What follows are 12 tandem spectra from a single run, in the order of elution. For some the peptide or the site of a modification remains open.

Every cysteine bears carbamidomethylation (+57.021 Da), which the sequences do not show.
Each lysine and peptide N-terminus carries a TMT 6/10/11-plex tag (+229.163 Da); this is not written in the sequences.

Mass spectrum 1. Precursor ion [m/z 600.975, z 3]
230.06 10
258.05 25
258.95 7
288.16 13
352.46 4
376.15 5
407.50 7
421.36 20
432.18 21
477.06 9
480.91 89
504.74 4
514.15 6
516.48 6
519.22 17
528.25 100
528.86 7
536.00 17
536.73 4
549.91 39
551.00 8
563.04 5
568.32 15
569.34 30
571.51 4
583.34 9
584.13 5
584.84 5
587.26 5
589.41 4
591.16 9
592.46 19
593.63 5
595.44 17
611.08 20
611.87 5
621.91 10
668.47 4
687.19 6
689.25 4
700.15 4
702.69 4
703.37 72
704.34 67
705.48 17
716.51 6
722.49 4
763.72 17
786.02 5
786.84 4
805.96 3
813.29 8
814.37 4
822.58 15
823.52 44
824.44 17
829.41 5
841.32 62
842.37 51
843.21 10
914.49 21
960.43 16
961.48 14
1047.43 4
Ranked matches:
1) SCNLHPCPETK (0.99)
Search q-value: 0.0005
Source protein: Papilin (PAPLN, O95428)
Peak labels: 376.15 is y1, 421.36 is b5++, 432.18 is y5++, 477.06 is b2 or y2, 480.91 is y6++, 549.91 is b7++, 591.16 is b3, 687.19 is b4-NH3, 703.37 is y4, 841.32 is b5, 960.43 is y6

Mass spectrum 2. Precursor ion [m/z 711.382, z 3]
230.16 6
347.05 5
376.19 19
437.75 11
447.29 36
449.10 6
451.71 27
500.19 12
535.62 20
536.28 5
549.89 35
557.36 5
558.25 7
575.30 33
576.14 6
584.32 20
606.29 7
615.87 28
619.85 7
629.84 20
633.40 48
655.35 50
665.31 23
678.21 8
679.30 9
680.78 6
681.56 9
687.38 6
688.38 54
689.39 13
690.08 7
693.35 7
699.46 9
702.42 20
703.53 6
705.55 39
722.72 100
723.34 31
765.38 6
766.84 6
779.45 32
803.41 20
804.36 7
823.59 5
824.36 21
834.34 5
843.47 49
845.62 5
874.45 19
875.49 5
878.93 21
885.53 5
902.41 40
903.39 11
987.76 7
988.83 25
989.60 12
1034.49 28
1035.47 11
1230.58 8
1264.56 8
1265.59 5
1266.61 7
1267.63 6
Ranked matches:
1) RYESHPVCADLQAK (0.99)
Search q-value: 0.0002
Source protein: MICOS complex subunit MIC19 (CHCHD3, Q9NX63)
Peak labels: 376.19 is y1, 437.75 is y6++, 447.29 is y2, 451.71 is b5++, 500.19 is b6++, 549.89 is b7++, 557.36 is y3-H2O, 575.30 is y3, 576.14 is y3 13C, 615.87 is y9++, 629.84 is b8++, 665.31 is b9++, 678.21 is b3, 688.38 is y4, 689.39 is y4 13C, 705.55 is prec-H2O+++, 722.72 is b10++, 765.38 is b4, 779.45 is b11++, 803.41 is y5, 804.36 is y5 13C, 834.34 is b12-H2O++, 843.47 is b12++, 874.45 is y6, 875.49 is y6 13C, 878.93 is b13++, 902.41 is b5, 903.39 is b5 13C, 1034.49 is y7, 1035.47 is y7 13C, 1230.58 is y9

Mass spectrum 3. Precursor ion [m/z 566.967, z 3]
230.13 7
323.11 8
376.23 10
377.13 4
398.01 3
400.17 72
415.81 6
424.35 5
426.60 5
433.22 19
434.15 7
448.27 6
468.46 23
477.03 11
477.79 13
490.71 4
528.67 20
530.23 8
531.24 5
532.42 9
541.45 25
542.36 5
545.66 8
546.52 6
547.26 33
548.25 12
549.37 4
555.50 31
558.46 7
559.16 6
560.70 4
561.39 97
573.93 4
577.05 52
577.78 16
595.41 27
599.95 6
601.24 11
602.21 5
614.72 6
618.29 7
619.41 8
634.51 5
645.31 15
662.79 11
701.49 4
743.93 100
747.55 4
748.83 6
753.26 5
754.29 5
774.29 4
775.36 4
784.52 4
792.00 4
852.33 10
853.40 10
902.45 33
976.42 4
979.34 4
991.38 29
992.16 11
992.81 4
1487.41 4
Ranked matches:
1) CAYEVTQANGK (0.99)
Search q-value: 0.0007
Source protein: Syntaxin-binding protein 1 (STXBP1, P61764)
Peak labels: 376.23 is y1, 424.35 is y6++, 426.60 is b5++, 433.22 is y2, 434.15 is y2 13C, 468.46 is b6-H2O++, 477.03 is b6++, 532.42 is b7-H2O++, 541.45 is b7++, 547.26 is y3, 548.25 is y3 13C, 577.05 is b8++, 601.24 is y4-NH3, 602.21 is y4-NH3 13C, 618.29 is y4, 662.79 is b10++, 753.26 is b4, 852.33 is b5

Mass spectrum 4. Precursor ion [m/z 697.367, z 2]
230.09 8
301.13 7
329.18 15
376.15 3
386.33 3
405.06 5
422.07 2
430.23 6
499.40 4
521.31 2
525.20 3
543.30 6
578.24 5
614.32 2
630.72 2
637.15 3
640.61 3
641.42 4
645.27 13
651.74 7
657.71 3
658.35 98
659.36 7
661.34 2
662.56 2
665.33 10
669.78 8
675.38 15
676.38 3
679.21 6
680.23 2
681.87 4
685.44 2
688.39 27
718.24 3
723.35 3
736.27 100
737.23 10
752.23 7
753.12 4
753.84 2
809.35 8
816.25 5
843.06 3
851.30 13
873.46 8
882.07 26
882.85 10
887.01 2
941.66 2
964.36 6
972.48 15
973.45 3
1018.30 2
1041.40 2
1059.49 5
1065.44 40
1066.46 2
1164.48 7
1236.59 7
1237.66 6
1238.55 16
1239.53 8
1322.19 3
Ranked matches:
1) VTIDGTGVSCR (0.99)
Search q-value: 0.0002
Source protein: Tensin-2 (TNS2, Q63HR2)
Peak labels: 301.13 is a1, 329.18 is b1, 405.06 is y3-NH3, 422.07 is y3, 430.23 is b2, 521.31 is y4, 543.30 is b3, 578.24 is y5, 658.35 is b4, 659.36 is b4 13C, 661.34 is y6-H2O, 679.21 is y6, 680.23 is y6 13C, 688.39 is prec-H2O++, 718.24 is y7-H2O, 736.27 is y7, 737.23 is y7 13C, 851.30 is y8, 873.46 is b7, 964.36 is y9, 972.48 is b8, 973.45 is b8 13C, 1059.49 is b9, 1065.44 is y10, 1066.46 is y10 13C

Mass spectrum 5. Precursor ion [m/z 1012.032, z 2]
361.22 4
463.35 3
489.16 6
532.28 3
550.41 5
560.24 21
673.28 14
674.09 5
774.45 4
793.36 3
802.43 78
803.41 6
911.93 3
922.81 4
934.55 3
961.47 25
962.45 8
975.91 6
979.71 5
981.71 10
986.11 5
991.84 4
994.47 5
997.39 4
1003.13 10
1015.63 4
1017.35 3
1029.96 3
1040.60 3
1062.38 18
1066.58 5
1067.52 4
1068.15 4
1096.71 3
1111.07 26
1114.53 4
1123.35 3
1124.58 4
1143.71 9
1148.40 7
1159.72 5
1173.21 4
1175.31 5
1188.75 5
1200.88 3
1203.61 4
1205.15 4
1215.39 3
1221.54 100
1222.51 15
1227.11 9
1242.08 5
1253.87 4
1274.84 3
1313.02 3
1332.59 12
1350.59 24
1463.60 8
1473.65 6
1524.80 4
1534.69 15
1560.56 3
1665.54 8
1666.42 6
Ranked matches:
1) MQALEPYPANESSK (0.99)
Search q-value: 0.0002
Source protein: mRNA cap guanine-N(7) methyltransferase (RNMT, O43148)
Peak labels: 361.22 is b1, 463.35 is y2, 489.16 is b2, 560.24 is b3, 673.28 is b4, 674.09 is b4 13C, 774.45 is a5, 793.36 is y5, 802.43 is b5, 803.41 is b5 13C, 961.47 is y7, 962.45 is y7 13C, 1003.13 is prec-H2O++, 1062.38 is b7, 1124.58 is y8, 1203.61 is y9-H2O, 1221.54 is y9, 1222.51 is y9 13C, 1332.59 is y10-H2O, 1350.59 is y10, 1463.60 is y11, 1473.65 is b11, 1534.69 is y12, 1560.56 is b12

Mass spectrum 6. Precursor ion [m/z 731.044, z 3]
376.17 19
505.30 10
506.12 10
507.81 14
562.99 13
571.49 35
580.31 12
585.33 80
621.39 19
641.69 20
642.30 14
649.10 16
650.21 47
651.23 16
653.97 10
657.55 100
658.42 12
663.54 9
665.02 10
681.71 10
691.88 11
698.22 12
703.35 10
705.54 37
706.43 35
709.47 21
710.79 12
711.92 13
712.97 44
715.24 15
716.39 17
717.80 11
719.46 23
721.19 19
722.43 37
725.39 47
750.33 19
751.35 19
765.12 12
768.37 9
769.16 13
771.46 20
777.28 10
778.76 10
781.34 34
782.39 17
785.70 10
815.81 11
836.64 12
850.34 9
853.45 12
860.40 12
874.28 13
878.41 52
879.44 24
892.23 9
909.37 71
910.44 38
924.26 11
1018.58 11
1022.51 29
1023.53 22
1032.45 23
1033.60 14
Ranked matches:
1) YVEEQPGHLQMGFASIR (0.99)
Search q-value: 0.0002
Source protein: MICOS complex subunit MIC27 (APOOL, Q6UXV4)
Peak labels: 580.31 is y10++, 585.33 is b8++, 621.39 is b3, 641.69 is b9++, 650.21 is y6, 651.23 is y6 13C, 657.55 is y12++, 750.33 is b4, 771.46 is b11++, 781.34 is y7, 782.39 is y7 13C, 850.34 is y15++, 860.40 is b5-H2O, 878.41 is b5, 879.44 is b5 13C, 909.37 is y8, 910.44 is y8 13C, 1022.51 is y9, 1023.53 is y9 13C, 1032.45 is b7, 1033.60 is b7 13C

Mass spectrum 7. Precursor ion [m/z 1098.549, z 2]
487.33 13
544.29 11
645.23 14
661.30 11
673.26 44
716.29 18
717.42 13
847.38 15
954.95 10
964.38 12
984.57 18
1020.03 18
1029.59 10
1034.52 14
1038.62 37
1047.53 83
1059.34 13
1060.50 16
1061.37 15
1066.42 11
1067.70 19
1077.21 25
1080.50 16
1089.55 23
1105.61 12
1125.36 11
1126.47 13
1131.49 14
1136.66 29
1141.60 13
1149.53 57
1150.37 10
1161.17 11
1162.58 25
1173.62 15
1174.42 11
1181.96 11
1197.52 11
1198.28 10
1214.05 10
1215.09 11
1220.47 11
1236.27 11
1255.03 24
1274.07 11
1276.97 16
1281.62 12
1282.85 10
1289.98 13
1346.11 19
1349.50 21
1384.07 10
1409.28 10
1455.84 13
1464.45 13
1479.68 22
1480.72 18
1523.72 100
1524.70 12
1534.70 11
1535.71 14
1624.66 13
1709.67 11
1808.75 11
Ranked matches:
1) GTVGEPTYDAEFQHFLR (0.99)
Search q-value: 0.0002
Source protein: Cytoplasmic dynein 1 heavy chain 1 (DYNC1H1, Q14204)
Peak labels: 487.33 is b3, 544.29 is b4, 673.26 is b5, 847.38 is y6, 1034.52 is b8, 1047.53 is y8, 1089.55 is prec-H2O++, 1131.49 is b9-H2O, 1149.53 is b9, 1150.37 is b9 13C, 1162.58 is y9, 1220.47 is b10, 1349.50 is b11, 1523.72 is y12, 1524.70 is y12 13C, 1624.66 is b13, 1709.67 is y14, 1808.75 is y15

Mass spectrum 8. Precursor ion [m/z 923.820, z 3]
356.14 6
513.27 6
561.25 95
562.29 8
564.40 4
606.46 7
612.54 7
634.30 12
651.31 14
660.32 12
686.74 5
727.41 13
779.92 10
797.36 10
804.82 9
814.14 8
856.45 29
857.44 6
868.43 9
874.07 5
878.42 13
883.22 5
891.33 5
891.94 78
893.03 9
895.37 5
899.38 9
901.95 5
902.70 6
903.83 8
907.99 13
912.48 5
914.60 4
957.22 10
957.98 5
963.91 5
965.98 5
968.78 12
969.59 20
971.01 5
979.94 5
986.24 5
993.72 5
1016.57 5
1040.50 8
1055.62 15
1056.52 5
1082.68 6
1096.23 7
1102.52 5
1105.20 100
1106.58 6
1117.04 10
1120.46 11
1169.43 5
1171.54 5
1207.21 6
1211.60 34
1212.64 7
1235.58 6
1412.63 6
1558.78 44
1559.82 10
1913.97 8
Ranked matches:
1) VVNAAIATASSASGEPEEPVVPSTTR (0.90)
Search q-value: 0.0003
Source protein: Spectrin beta chain, non-erythrocytic 2 (SPTBN2, O15020)
Peak labels: 561.25 is y5, 562.29 is y5 13C, 606.46 is y11++, 660.32 is y6, 779.92 is b15++, 797.36 is b6, 856.45 is y8, 857.44 is y8 13C, 868.43 is b7, 891.94 is y18-H2O++, 957.22 is b18++, 969.59 is b8, 1040.50 is b9, 1055.62 is b20++, 1096.23 is b21-H2O++, 1105.20 is b21++, 1171.54 is y24++, 1211.60 is y11, 1212.64 is y11 13C, 1558.78 is b15, 1559.82 is b15 13C, 1913.97 is b18

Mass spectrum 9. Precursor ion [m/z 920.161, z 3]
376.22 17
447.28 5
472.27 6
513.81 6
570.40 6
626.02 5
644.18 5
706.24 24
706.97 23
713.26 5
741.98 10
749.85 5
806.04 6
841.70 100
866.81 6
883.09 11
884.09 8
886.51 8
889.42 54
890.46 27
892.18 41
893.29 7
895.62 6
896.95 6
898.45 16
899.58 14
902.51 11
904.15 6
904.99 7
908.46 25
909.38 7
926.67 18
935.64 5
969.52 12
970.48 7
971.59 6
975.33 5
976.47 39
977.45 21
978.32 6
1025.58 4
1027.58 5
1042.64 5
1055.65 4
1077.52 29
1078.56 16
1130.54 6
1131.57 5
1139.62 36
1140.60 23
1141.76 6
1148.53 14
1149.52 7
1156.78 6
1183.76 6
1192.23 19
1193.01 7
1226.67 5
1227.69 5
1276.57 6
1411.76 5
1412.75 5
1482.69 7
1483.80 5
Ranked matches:
1) QVQEAIAGISNAAQATSPTDEAK (0.99)
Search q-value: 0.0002
Source protein: Catenin alpha-2 (CTNNA2, P26232)
Peak labels: 376.22 is y1, 447.28 is y2, 706.24 is b12++, 741.98 is b13++, 806.04 is b14++, 841.70 is b15++, 866.81 is y15++, 883.09 is b16-H2O++, 886.51 is y16-H2O++, 889.42 is y6, 890.46 is y6 13C, 892.18 is b16++, 895.62 is y16++, 898.45 is b6, 926.67 is b17-H2O++, 935.64 is b17++, 969.52 is b7, 970.48 is b7 13C, 976.47 is y7, 977.45 is y7 13C, 1025.58 is b19-H2O++, 1077.52 is y8, 1078.56 is y8 13C, 1130.54 is y9-H2O, 1139.62 is b9, 1140.60 is b9 13C, 1148.53 is y9, 1149.52 is y9 13C, 1156.78 is b21++, 1192.23 is b22++ or y22-H2O++, 1226.67 is b10, 1276.57 is y10, 1411.76 is b12, 1412.75 is b12 13C, 1482.69 is b13, 1483.80 is b13 13C

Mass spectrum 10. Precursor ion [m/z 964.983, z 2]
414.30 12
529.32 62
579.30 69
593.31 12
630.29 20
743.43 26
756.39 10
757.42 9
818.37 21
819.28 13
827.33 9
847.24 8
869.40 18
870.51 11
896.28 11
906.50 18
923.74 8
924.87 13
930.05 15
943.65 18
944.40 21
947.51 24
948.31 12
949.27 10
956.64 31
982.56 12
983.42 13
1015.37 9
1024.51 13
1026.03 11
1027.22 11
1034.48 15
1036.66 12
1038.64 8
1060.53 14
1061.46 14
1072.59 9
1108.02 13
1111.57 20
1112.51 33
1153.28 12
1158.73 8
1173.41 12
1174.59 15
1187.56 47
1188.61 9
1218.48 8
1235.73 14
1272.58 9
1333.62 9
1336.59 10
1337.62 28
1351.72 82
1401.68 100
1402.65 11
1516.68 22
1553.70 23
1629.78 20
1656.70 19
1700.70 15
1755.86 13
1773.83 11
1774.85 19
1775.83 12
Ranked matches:
1) FSEYLLECPSAEVR (0.90)
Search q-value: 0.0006
Peak labels: 593.31 is b3, 756.39 is b4, 818.37 is y7, 819.28 is y7 13C, 869.40 is b5, 870.51 is b5 13C, 947.51 is y8, 982.56 is b6, 1060.53 is y9, 1111.57 is b7, 1173.41 is y10, 1336.59 is y11

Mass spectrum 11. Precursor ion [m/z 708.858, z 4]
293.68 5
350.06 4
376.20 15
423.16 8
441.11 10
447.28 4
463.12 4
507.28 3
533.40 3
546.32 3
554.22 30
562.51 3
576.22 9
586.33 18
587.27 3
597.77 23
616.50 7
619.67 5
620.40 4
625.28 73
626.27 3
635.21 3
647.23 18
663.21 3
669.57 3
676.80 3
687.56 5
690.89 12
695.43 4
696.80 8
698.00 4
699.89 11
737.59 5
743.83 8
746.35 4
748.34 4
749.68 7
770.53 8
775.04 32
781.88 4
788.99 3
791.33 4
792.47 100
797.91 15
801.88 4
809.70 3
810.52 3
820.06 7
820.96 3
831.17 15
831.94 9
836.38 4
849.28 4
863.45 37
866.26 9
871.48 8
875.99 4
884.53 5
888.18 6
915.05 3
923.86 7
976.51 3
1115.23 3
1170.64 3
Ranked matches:
1) M[Oxidation]QEAMTQEVSDVFSDTTTPIK (0.50)
2) MQEAM[Oxidation]TQEVSDVFSDTTTPIK (0.35)
The doubt is over which residue is modified.
Source protein: Vinculin (VCL, P18206)
Peak labels, assuming the first: 376.20 is y1, 586.33 is y3, 587.27 is y3 13C, 597.77 is b8++, 647.23 is b9++, 687.56 is y4, 690.89 is b10++, 748.34 is b11++, 797.91 is b12++, 820.06 is y13++, 836.38 is b5, 884.53 is y14++, 915.05 is b14++

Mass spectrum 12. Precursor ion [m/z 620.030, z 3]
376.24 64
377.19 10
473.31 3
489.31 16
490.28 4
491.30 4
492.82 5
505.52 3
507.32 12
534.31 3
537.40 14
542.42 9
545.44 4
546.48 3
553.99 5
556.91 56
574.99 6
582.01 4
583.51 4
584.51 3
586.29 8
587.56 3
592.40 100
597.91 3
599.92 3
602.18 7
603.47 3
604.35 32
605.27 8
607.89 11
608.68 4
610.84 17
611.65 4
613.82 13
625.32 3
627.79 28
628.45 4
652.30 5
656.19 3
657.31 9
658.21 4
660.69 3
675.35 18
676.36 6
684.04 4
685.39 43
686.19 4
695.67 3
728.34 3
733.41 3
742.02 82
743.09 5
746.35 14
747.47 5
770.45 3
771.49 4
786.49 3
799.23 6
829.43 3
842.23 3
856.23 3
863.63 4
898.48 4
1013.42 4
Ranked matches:
1) GLQELQDVAADLK (0.99)
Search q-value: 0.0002
Source protein: Protein Wnt-11 (WNT11, O96014)
Peak labels: 376.24 is y1, 377.19 is y1 13C, 489.31 is y2, 490.28 is y2 13C, 507.32 is b7++, 556.91 is b8++, 586.29 is y3-H2O, 592.40 is b9++, 604.35 is y3, 605.27 is y3 13C, 627.79 is b10++, 657.31 is b4, 658.21 is b4 13C, 675.35 is y4, 685.39 is b11++, 742.02 is b12++, 746.35 is y5, 747.47 is y5 13C, 770.45 is b5, 786.49 is y12++, 898.48 is b6, 1013.42 is b7

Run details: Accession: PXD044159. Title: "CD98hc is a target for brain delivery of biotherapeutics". Sample: Homo sapiens. The protein sample was treated with trypsin for digestion. Note that the data were acquired on Orbitrap Fusion with CID fragmentation. Fragment tolerance: 0.5 m/z.